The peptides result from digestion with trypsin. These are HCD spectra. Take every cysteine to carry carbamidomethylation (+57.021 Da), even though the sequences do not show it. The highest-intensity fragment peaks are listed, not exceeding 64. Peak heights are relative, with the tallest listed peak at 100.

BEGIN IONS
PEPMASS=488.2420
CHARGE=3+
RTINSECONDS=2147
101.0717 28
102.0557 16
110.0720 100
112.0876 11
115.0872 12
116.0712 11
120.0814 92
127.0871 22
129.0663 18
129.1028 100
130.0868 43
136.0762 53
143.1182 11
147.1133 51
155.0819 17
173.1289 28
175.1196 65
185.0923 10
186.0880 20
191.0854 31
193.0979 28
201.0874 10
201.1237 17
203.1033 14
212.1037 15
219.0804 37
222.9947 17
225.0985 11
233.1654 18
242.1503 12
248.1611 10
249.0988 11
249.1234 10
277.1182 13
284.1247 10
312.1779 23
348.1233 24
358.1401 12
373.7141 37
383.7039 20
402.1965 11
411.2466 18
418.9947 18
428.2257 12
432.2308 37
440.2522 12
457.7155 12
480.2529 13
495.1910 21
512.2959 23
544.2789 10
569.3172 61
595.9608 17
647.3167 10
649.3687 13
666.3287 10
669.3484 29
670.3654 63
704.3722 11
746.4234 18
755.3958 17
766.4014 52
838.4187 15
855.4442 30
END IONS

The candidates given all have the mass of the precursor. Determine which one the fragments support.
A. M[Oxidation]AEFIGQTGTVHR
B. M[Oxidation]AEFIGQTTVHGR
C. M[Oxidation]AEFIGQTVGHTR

A
Compare the matched b and y ions: 11 for A, 8 for B and 8 for C.

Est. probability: 0.99
Fragment ions:
175.1196 → y1+
312.1779 → y2+
411.2466 → y3+
512.2959 → y4+
569.3172 → y5+
670.3654 → y6+
855.4442 → y8+
428.2257 → y8++
219.0804 → b2+
348.1233 → b3+
495.1910 → b4+
838.4187 → y8-NH3+
155.0819 → b2-CH4SO+
284.1247 → b3-CH4SO+
544.2789 → b5-CH4SO+
191.0854 → a2+
101.0717 → immonium Q
102.0557 → immonium E
110.0720 → immonium H
112.0876 → immonium R-NH3
120.0814 → immonium F